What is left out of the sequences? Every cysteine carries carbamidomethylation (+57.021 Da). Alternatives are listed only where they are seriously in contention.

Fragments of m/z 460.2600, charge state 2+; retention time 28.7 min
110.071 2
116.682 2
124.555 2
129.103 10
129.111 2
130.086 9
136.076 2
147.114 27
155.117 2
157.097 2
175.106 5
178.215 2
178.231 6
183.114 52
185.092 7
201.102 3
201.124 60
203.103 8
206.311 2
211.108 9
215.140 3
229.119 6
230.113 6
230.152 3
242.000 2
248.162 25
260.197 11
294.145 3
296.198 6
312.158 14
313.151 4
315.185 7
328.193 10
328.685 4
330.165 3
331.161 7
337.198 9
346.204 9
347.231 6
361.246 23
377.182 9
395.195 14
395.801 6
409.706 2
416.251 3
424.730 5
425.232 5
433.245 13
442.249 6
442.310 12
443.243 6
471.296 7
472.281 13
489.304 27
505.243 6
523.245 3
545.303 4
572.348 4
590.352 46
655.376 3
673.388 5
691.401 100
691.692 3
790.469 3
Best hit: EVTTQLTK
Reliability: 0.99
Alternative assignments: n/a
Modifications: none; Chemical formula: C39H70N10O15; Calculated mass: 918.5022 Da; Mass error: +3.5 ppm; Protein: Protein tweety homolog 2 (Ttyh2, Q3TH73); Species: Mus musculus; Measured neutral mass: 918.505 Da; Order not shown by the fragments: none
Fragment matches: 691.401 (y6), 201.124 (a2), 590.352 (y5), 489.304 (y4), 147.114 (y1), 248.162 (y2), 361.246 (y3), 312.158 (b3-H2O), 472.281 (y4-NH3), 129.103 (y1-H2O), 211.108 (b2-H2O), 337.198 (y6-H2O++), 130.086 (y1-NH3), 346.204 (y6++), 203.103 (internal TT), 331.161 (internal TTQ), 471.296 (y4-H2O), 185.092 (internal TT-H2O), 230.113 (internal TQ), 229.119 (b2), 175.106 (internal TT-CO), 673.388 (y6-H2O), 313.151 (internal TTQ-H2O), 215.140 (internal LT), 790.469 (y7), 330.165 (b3), 230.152 (y2-H2O)

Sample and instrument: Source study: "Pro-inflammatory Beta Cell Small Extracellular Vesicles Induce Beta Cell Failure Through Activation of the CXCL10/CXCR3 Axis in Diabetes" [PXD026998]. The sample comes from Mus musculus. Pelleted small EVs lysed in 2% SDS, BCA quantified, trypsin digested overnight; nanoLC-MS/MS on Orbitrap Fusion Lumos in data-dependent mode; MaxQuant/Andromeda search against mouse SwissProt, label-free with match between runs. Conditions of this sample: strain: MIN6; material: small extracellular vesicles from beta cells. enzyme=trypsin. Instrument and fragmentation method: Orbitrap Fusion Lumos, HCD.